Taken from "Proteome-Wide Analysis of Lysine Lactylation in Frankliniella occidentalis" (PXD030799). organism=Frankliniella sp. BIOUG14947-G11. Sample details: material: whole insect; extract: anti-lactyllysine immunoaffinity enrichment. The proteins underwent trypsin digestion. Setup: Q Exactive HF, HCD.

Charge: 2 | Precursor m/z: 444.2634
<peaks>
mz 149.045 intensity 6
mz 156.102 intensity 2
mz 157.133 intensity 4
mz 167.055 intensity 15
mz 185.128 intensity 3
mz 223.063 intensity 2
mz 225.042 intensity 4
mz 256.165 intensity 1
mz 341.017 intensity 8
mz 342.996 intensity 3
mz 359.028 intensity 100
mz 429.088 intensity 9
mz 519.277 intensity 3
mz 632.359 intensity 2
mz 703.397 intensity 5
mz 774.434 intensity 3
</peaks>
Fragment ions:
ion	m/z
a2	157.133
b2	185.128
b3	256.165
y4	519.277
y5	632.359
y6	703.397
y7	774.434
Top candidate: LAALGK[+72.0211]DK [very low, 35%]